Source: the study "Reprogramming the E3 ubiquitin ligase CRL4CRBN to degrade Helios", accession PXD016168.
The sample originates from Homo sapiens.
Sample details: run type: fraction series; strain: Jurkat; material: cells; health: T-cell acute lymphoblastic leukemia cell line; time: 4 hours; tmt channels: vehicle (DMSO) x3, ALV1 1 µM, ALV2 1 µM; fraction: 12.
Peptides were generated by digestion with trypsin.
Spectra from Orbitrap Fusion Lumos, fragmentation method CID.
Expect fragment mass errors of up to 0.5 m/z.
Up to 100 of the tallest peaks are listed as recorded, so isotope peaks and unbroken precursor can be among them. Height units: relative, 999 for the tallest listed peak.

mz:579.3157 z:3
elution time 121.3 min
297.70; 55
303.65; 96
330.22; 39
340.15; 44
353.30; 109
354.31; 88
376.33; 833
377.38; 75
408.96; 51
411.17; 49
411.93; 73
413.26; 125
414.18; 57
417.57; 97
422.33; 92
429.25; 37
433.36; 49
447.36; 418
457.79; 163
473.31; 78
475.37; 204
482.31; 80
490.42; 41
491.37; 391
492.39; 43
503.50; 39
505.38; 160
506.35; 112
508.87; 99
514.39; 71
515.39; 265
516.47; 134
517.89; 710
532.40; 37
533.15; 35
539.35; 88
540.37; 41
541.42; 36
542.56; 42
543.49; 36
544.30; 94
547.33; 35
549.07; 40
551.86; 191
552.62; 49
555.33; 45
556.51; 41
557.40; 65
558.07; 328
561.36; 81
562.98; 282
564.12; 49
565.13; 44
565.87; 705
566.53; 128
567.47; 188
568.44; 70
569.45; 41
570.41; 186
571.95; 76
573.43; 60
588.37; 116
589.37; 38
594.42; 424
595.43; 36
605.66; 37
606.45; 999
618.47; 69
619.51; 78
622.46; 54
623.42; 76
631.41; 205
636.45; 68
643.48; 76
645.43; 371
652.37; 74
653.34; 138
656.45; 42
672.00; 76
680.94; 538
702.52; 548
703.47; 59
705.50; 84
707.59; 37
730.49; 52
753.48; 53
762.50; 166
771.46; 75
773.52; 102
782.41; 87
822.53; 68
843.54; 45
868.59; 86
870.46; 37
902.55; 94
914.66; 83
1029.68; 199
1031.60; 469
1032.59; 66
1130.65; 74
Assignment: VLYVGGLAEEVDDK[TMT6plex] - near certain
Formula: C75[13C]4H127N16[15N]O26 | Calculated mass: 1734.9243 Da | Precursor error: +0.6 ppm | Intensity explained: 51% | Species: Homo sapiens | Observed mass: 1734.925 Da | Residues the ladder does not order: V1-L2, Y3-V4, G6-L7, D13-K14
Assigned peaks: [(491.37, "y2 +DK[TMT6plex]"), (606.45, "y3 +D"), (705.50, "y4 +V"), (353.30, "y4^2"), (517.89, "y7^2 +AEE"), (631.41, "y10^2 +GGL"), (762.50, "y12^2 +YV"), (475.37, "b4"), (532.40, "b5 +G"), (702.52, "b7 +GL"), (773.52, "b8 +A"), (902.55, "b9 +E"), (1031.60, "b10 +E"), (1130.65, "b11 +V"), (565.87, "b11^2"), (588.37, "y3-H2O"), (508.87, "y7-H2O^2"), (514.39, "b5-H2O"), (447.36, "a4"), (561.36, "a6"), (376.33, "y1 or b3"), (680.94, "y11^2 or b13^2"), (492.39, "y2 13C"), (703.47, "b7 13C"), (1032.59, "b10 13C")]